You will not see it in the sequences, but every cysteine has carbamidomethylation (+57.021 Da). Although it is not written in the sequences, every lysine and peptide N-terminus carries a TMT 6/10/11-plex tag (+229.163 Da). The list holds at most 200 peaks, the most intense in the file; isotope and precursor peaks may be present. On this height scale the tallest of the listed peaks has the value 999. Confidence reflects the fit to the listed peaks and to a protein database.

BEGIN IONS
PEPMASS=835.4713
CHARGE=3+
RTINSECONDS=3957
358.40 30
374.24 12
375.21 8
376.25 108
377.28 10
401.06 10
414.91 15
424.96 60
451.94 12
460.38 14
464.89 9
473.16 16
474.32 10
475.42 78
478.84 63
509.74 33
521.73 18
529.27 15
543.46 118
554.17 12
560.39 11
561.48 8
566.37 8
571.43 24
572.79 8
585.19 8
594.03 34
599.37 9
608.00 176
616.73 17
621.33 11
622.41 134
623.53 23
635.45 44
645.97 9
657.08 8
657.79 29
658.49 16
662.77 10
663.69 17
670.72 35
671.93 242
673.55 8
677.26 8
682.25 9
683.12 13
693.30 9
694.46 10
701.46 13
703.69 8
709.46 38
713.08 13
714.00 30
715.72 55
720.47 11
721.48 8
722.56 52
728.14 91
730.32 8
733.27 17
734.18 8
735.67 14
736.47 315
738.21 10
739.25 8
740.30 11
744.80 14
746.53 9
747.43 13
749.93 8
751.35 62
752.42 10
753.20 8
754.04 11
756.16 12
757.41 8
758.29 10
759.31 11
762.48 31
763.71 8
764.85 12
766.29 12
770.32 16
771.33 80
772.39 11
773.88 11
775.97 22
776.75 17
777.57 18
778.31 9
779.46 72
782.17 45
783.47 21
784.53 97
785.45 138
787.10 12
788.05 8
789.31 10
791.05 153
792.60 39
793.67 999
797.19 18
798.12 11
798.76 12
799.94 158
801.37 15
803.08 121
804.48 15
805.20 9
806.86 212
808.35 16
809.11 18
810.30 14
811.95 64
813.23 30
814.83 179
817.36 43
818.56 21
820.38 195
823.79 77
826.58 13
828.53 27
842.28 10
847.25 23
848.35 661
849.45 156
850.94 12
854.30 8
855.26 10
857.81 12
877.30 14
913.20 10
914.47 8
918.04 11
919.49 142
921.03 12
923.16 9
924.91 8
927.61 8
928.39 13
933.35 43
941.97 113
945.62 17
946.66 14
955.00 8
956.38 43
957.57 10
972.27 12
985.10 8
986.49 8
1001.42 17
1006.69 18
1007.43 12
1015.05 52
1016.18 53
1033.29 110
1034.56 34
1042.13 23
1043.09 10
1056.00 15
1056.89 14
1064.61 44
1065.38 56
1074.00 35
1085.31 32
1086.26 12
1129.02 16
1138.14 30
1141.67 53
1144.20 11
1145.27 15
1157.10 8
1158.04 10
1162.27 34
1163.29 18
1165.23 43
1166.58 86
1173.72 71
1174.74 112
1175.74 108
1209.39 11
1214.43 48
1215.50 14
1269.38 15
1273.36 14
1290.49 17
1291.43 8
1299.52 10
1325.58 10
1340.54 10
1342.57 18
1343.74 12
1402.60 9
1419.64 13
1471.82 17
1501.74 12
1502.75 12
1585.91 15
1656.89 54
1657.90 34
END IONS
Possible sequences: {"QKLQEEQENAPEFVK": "99%"}
Modifications: only the fixed ones; Elemental formula: C103[13C]12H185N24[15N]3O34; Calculated mass: 2503.3891 Da; Mass error: +1.2 ppm; Explained intensity: 45%; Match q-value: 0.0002; Source protein: Protein FAM107B (FAM107B, Q9H098); Order taken from the database: K2-L3
Peak identities:
| m/z | ion |
|---|---|
| 376.25 | y1 |
| 377.28 | y1 13C |
| 475.42 | y2 |
| 478.84 | b4 2+ |
| 543.46 | b5 2+ |
| 608.00 | b6 2+ |
| 622.41 | y3 |
| 623.53 | y3 13C |
| 671.93 | b7 2+ |
| 736.47 | b8 2+ |
| 751.35 | y4 |
| 752.42 | y4 13C |
| 784.53 | b9-H2O 2+ |
| 793.67 | b9 2+ |
| 820.38 | b10-NH3 2+ or b10-H2O 2+ |
| 828.53 | b3 |
| 848.35 | y5 |
| 849.45 | y5 13C |
| 919.49 | y6 |
| 941.97 | b12 2+ |
| 1074.00 | y14 2+ |
| 1656.89 | b10 |
| 1657.90 | b10 13C |

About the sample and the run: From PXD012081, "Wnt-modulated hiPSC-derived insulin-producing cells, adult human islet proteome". The sample material stems from Homo sapiens. Sample details: run type: fraction series; material: hiPSC-derived pancreatic endocrine cells and adult pancreatic islets (mixed in TMT pool); extract: basic pH reversed-phase peptide fraction. Proteolysis was carried out with trypsin. Tandem mass spectra were obtained on Orbitrap Fusion by means of CID fragmentation. The fragment scans are low resolution (about ±0.5 m/z).